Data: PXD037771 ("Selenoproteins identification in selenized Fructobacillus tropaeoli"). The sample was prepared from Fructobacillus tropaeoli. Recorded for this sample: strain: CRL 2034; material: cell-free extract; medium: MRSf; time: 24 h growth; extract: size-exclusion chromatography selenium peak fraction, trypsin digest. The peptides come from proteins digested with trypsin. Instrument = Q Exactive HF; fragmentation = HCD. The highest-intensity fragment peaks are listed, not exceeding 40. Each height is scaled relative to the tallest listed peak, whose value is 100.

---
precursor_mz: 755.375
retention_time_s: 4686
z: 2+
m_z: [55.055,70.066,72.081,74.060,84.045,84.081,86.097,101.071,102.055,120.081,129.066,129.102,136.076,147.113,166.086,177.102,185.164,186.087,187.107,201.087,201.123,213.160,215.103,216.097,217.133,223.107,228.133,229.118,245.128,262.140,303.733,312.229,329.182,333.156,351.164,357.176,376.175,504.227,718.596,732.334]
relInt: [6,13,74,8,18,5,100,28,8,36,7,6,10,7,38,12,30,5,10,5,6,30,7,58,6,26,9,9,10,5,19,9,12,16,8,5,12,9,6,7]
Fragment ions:
y1 +F 166.086
y2 +G 223.107
y3 +Q 351.164
b2 +TN 216.097
b3 +L 329.182
y3-H2O 333.156
a1 74.060
QG internal 186.087
DV-CO internal 187.107
LD-CO internal 201.123
DV internal 215.103
PF-CO internal 217.133
NL internal 228.133
LD internal 229.118
PF internal 245.128
QLD internal 357.176
PFMQ internal 504.227
PFMQLD internal 732.334
imm. P 70.066
imm. V 72.081
imm. Q-NH3 84.045
imm. L/I 86.097
imm. Q 101.071
imm. F 120.081
Peptide: TNLPFMQLDVQGF
Chance of being right: 0.65